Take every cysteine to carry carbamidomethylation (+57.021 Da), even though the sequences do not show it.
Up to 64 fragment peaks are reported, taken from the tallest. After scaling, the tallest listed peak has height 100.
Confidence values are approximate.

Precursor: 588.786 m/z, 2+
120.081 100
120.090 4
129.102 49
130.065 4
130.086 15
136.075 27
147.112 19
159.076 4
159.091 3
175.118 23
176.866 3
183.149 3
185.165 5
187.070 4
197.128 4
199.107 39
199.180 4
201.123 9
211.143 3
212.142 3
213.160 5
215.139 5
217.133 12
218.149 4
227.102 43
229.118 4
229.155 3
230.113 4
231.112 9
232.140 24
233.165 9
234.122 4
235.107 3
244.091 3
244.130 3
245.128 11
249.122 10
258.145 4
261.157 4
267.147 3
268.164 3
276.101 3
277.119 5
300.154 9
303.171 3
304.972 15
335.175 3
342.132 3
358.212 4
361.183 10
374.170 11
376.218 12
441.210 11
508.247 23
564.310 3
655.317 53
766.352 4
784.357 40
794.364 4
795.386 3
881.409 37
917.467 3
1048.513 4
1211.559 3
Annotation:
* 175.118 = y1
* 232.140 = y2
* 361.183 = y3
* 508.247 = y4
* 655.317 = y5
* 784.357 = y6
* 881.409 = y7
* 441.210 = y7++
* 766.352 = y6-H2O
* 1048.513 = y9-NH3
* 268.164 = a3
* 159.076 = int EG-CO
* 183.149 = int IP-CO
* 187.070 = int EG
* 199.107 = int PE-CO
* 211.143 = int IP
* 227.102 = int PE
* 249.122 = int EF-CO
* 277.119 = int EF
* 374.170 = int PEF
* 120.081 = imm(F)
Sequence: (-17.03)-QAIPEFFEGR
Assignment confidence: 99%
PTMs: cyclisation to pyroglutamate on the N-terminus; Molecular formula: C55H77N13O16; Calculated mass: 1175.5611 Da; Matched intensity: 59%; Bond coverage: 7 of 9; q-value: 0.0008; Protein match: Deubiquitinase MYSM1 (Mysm1, Q69Z66); Location: 383-392; Taxon: Mus musculus; Stretches of unproven order: Q1-I3

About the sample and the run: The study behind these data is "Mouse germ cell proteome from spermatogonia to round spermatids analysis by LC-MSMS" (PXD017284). Sample: Mus musculus. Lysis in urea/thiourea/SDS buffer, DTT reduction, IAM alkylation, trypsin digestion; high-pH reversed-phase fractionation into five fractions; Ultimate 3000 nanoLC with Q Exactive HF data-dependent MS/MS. Sample conditions: material: male germ cells; fraction: fraction 2. enzyme=trypsin. Tandem mass spectra were obtained on Q Exactive HF by means of HCD fragmentation.